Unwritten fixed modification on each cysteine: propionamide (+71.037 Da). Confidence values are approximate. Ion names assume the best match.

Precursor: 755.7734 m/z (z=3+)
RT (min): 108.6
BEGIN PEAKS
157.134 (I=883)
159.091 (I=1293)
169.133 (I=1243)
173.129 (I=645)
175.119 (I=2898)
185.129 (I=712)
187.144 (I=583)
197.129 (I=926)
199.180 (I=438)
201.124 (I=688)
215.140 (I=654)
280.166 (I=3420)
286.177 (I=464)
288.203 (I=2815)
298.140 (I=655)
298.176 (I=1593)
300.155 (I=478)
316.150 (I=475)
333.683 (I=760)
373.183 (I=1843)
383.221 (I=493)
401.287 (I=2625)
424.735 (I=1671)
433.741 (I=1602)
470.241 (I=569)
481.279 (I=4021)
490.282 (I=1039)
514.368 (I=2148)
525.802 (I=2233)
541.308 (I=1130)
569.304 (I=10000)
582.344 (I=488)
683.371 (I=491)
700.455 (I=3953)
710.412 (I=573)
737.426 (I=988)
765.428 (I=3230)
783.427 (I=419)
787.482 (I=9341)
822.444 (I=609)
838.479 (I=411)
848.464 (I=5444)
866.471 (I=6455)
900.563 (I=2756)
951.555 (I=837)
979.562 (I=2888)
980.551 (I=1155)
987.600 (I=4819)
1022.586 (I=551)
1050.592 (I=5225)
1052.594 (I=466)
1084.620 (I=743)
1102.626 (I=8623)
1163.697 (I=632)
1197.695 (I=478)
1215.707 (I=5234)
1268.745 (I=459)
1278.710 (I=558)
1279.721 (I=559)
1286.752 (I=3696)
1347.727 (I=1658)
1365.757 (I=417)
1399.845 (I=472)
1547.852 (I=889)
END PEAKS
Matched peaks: {"internal-IA-CO": 157.134, "Imm-W": 159.091, "internal-PV-CO": 169.133, "internal-VT-CO": 173.129, "y1": 175.119, "internal-IA": 185.129, "internal-TI-CO": 187.144, "internal-PV": 197.129, "internal-VT": 201.124, "internal-TI": 215.140, "internal-PVT-H2O": 280.166, "internal-TIA": 286.177, "y2": 288.203, "internal-LDS-H2O": 298.140, "internal-PVT": 298.176, "internal-ALD": 300.155, "internal-LDS": 316.150, "b6++": 333.683, "b3": 373.183, "b7++": 383.221, "y3": 401.287, "b8-H2O++": 424.735, "b8++": 433.741, "b4": 470.241, "b9-H2O++": 481.279, "b9++": 490.282, "y4": 514.368, "b10++": 525.802, "a5": 541.308, "b5": 569.304, "b11++": 582.344, "b13++": 683.371, "y5": 700.455, "a7": 737.426, "b7": 765.428, "b15++": 783.427, "y6": 787.482, "a8": 838.479, "b8-H2O": 848.464, "b8": 866.471, "y7": 900.563, "b9": 979.562, "b18-H2O++": 980.551, "y8": 987.600, "b10": 1050.592, "y9-H2O": 1084.620, "y9": 1102.626, "b11": 1163.697, "y10-H2O": 1197.695, "y10": 1215.707, "y11-H2O": 1268.745, "b12": 1278.710, "b12 iso1": 1279.721, "y11": 1286.752, "b13-H2O": 1347.727, "b13": 1365.757, "y12": 1399.845, "b15-H2O": 1547.852}
Assignment: RTDPVPVTIALDSLSWLLLR
Posterior probability: 99%
Modified residues: none
Chemical formula: C104H173N27O29
Mass error: +4.0 ppm
Intensity explained: 97%
Bond coverage: 17 of 19
Protein: Elongator complex protein 5 (ELP5, Q8TE02)
Position in protein: 97-116
Protein's organism: Homo sapiens
Neutral mass: 2264.298 Da
Order not fixed by the main ion series: R1-D3

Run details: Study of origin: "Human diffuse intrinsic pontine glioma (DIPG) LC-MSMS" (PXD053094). The sample derives from Homo sapiens. Sample details: material: anti-Flag immunoprecipitate from whole-cell lysate; extract: Flag affinity pull-down, SDS-PAGE gel bands. enzyme=trypsin. Mass spectrometer Q Exactive HF, fragmentation HCD.